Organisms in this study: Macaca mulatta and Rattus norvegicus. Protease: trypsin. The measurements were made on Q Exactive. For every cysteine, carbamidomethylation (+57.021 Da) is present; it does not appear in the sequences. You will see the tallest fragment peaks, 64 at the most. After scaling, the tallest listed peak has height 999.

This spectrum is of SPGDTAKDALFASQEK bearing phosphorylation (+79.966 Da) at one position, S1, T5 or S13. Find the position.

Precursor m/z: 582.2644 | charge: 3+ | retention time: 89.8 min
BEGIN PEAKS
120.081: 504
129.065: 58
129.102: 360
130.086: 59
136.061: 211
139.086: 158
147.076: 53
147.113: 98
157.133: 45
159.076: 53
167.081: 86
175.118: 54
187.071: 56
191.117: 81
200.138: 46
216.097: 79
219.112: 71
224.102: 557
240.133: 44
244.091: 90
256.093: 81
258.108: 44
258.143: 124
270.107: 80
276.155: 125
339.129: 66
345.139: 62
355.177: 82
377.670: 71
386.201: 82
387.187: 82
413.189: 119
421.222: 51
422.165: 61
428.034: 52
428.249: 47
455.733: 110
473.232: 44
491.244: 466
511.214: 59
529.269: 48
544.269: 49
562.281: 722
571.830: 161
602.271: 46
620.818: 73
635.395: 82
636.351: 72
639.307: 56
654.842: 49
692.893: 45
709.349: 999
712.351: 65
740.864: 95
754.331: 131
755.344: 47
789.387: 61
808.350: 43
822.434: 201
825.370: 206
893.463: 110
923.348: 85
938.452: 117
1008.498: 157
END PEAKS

S1 fits y13++ at 712.351, y14++ at 740.864 and y15++ at 789.387; the alternative, T5, fails to. Compatible with y4+ at 491.244, y5+ at 562.281 and y6+ at 709.349: S1. Not compatible: S13. The residue carrying it is S1: S[+79.9663]PGDTAKDALFASQEK.

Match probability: 99%
Fragment ions:
ion	m/z
y1+	147.113
y2+	276.155
y4+	491.244
y5+	562.281
y6+	709.349
y6++	355.177
y7+	822.434
y8+	893.463
y9+	1008.498
y12++	654.842
y13++	712.351
y14++	740.864
y15++	789.387
b9+	923.348
y1-H2O+	129.102
y1-NH3+	130.086
y2-H2O+	258.143
y3-H2O+	386.201
y3-NH3+	387.187
y4-H2O+	473.232
y5-H2O+	544.269
b2-H3PO4+	167.081
b3-H3PO4+	224.102
b4-H3PO4+	339.129
b6-H3PO4+	511.214
b7-H3PO4+	639.307
b8-H3PO4+	754.331
b8-H3PO4++	377.670
b9-H3PO4+	825.370
b9-H3PO4++	413.189
b10-H3PO4+	938.452
int. AS	159.076
int. DA	187.071
int. FA-CO	191.117
int. AK	200.138
int. SQ	216.097
int. FA	219.112
int. QE	258.108
int. PGD	270.107
int. SQE	345.139
int. KDAL	428.249
F immonium	120.081